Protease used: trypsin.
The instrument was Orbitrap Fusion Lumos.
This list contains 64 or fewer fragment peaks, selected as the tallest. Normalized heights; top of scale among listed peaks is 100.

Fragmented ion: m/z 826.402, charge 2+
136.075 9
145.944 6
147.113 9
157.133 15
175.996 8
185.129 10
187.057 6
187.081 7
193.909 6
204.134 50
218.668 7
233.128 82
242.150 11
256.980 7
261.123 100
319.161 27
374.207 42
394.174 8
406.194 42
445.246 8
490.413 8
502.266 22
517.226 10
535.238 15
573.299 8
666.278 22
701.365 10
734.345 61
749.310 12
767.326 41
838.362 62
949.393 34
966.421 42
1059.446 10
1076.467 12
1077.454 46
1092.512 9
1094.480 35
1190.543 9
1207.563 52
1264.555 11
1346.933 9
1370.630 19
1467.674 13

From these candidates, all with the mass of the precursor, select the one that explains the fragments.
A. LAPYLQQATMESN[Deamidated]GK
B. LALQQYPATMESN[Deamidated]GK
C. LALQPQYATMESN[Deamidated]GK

Final answer: A, LAPYLQQATMESN[Deamidated]GK. Per candidate, the matched b and y ions number 16 for A, 11 for B and 11 for C.

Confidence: confident, 99%
Fragment matches: y1 +K (147.113), y2 +G (204.134), y3 +N[Deamidated] (319.161), y4 +S (406.194), y5 +E (535.238), y6 +M (666.278), y7 +T (767.326), y8 +A (838.362), y9 +Q (966.421), y10 +Q (1094.480), y11 +L (1207.563), y12 +Y (1370.630), y13 +P (1467.674), y13^2 (734.345), b2 +LA (185.129), b4 +PY (445.246), y5-H2O (517.226), y7-H2O (749.310), y9-NH3 (949.393), y10-H2O (1076.467), y10-NH3 (1077.454), y11-NH3 (1190.543), a2 (157.133), internal-PY-CO (233.128), internal-LQ (242.150), internal-PY (261.123), internal-PYL (374.207), internal-PYLQ (502.266), internal-PYLQQA (701.365), imm. Y (136.075)